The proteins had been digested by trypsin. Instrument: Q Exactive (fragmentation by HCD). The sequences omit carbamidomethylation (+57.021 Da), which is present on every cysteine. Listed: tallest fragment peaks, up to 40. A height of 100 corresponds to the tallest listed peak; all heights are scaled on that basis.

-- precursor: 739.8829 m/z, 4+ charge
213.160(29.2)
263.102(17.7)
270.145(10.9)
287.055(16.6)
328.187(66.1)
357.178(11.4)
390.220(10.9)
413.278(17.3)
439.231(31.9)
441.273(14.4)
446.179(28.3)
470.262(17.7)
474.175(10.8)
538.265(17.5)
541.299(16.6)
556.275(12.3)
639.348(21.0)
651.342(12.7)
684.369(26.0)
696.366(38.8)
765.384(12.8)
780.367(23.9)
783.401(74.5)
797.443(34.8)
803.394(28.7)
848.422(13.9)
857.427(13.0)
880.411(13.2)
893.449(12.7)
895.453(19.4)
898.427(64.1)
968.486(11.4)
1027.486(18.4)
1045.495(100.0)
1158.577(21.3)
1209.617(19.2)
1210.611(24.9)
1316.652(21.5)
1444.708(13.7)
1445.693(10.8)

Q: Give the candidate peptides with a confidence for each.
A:
#1 IVDIPTSALAFDPATGAGTIFDSGTVYTR 0.99

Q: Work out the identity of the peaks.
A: 439.23: y3, 639.35: y5, 696.37: y6, 783.40: y7, 898.43: y8, 1045.50: y9, 1158.58: y10, 1316.65: y12, 1444.71: y14, 857.43: y17 2+, 213.16: b2, 328.19: b3, 441.27: b4, 797.44: b8, 765.38: y7-H2O, 880.41: y8-H2O, 1027.49: y9-H2O, 848.42: y17-H2O 2+, 413.28: a4, 263.10: FD internal, 270.15: PAT internal, 357.18: PTSA internal, 470.26: PTSAL internal, 541.30: PTSALA internal